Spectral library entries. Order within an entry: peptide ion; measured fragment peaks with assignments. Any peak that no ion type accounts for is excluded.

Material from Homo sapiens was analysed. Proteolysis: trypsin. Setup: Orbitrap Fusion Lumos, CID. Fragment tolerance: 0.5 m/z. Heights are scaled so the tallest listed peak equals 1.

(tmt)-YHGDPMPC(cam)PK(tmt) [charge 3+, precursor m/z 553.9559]
365.72 ... 1.00 y4^2, 465.81 ... 0.51 b6^2, 930.46 ... 0.47 b6, 473.29 ... 0.43 y2, 730.39 ... 0.40 y4, 594.39 ... 0.27 b8^2, 400.26 ... 0.26 b5^2, 479.85 ... 0.22 y6^2,
702.41 ... 0.15 b4, 931.39 ... 0.13 b6 13C, 537.69 ... 0.10 y7^2, 731.35 ... 0.09 y4 13C, 642.90 ... 0.08 b9^2, 351.85 ... 0.08 b4^2, 376.25 ... 0.07 y1, 514.29 ... 0.06 b7^2,
474.27 ... 0.05 y2 13C, 512.38 ... 0.04 b2-H2O
Conf.: 99%

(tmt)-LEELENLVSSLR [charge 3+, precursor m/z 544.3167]
535.89 ... 1.00 b7^2, 585.44 ... 0.88 b8^2, 561.26 ... 0.72 y5, 462.25 ... 0.66 y4, 629.01 ... 0.26 b9^2, 479.35 ... 0.25 b6^2, 562.42 ... 0.24 y5 13C, 957.49 ... 0.21 b6,
375.19 ... 0.16 y3, 422.31 ... 0.11 b5^2, 463.25 ... 0.10 y4 13C, 843.46 ... 0.08 b5, 394.74 ... 0.07 y7^2, 714.36 ... 0.07 b4, 958.46 ... 0.07 b6 13C, 663.46 ... 0.07 b10-H2O^2,
788.44 ... 0.06 y7, 601.33 ... 0.05 b3, 674.33 ... 0.05 y6, 288.16 ... 0.04 y2, 459.21 ... 0.04 y8^2, 1070.59 ... 0.04 b7, 715.35 ... 0.02 b4 13C, 844.41 ... 0.02 b5 13C,
571.34 ... 0.02 y10-H2O^2, 472.24 ... 0.02 b2, 789.48 ... 0.02 y7 13C
Conf.: 99%

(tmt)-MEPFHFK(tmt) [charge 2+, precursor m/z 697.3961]
904.48 ... 1.00 y5, 490.21 ... 0.95 b2, 523.35 ... 0.51 y2, 871.34 ... 0.35 b5, 688.31 ... 0.34 precursor-H2O^2, 376.24 ... 0.33 y1, 660.40 ... 0.22 y3, 905.38 ... 0.21 y5 13C,
361.23 ... 0.20 b1, 462.15 ... 0.18 a2, 1033.47 ... 0.16 y6, 734.32 ... 0.13 b4, 843.44 ... 0.11 a5, 1018.43 ... 0.11 b6, 333.16 ... 0.10 a1, 587.28 ... 0.09 b3,
491.14 ... 0.09 b2 13C, 524.41 ... 0.08 y2 13C
Conf.: 99%

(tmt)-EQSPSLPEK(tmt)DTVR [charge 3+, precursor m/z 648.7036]
785.31 ... 1.00 b10^2, 885.31 ... 0.56 b12^2, 375.24 ... 0.45 y3, 637.21 ... 0.41 y9^2, 537.45 ... 0.32 y7^2, 836.00 ... 0.27 b11^2, 685.92 ... 0.26 y10^2, 871.33 ... 0.23 b6,
574.40 ... 0.19 b3, 758.47 ... 0.14 b5, 793.55 ... 0.14 y12^2, 1073.55 ... 0.12 y7, 728.17 ... 0.11 b9^2, 376.20 ... 0.10 y3 13C
Conf.: 99%

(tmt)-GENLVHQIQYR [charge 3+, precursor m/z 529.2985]
422.82 ... 1.00 y6^2, 742.38 ... 0.80 b5, 707.35 ... 0.64 y5, 643.30 ... 0.56 b4, 504.38 ... 0.52 b7^2, 844.41 ... 0.49 y6, 523.64 ... 0.49 precursor-H2O^3, 440.28 ... 0.43 b6^2,
579.31 ... 0.40 y4, 743.34 ... 0.18 b5 13C, 845.35 ... 0.16 y6 13C, 708.31 ... 0.15 y5 13C, 466.21 ... 0.15 y3, 560.89 ... 0.14 b8^2, 625.00 ... 0.12 b9^2, 644.28 ... 0.11 b4 13C,
472.31 ... 0.10 y7^2, 416.25 ... 0.09 b2, 580.31 ... 0.08 y4 13C, 706.41 ... 0.07 b10^2, 338.12 ... 0.06 y2, 879.41 ... 0.04 b6, 467.13 ... 0.03 y3 13C, 943.42 ... 0.02 y7,
175.10 ... 0.02 y1
Conf.: 99%

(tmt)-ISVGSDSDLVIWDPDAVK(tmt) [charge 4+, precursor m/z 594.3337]
376.27 ... 1.00 y1, 658.54 ... 0.83 b11^2, 530.44 ... 0.64 y7^2, 586.97 ... 0.52 y8^2, 601.83 ... 0.46 b10^2, 552.40 ... 0.44 b9^2, 636.49 ... 0.31 y9^2, 751.61 ... 0.28 b12^2,
661.18 ... 0.26 y4, 475.36 ... 0.21 y2, 437.38 ... 0.16 y6^2, 990.47 ... 0.16 b8, 950.58 ... 0.12 b16^2, 379.84 ... 0.12 y5^2, 377.22 ... 0.11 y1 13C, 684.24 ... 0.09 y10-H2O^2 or y10-NH3^2,
1103.52 ... 0.07 b9, 546.33 ... 0.05 y3, 1202.62 ... 0.05 b10, 758.42 ... 0.05 y5, 991.44 ... 0.04 b8 13C, 238.23 ... 0.04 y2^2
Conf.: 99%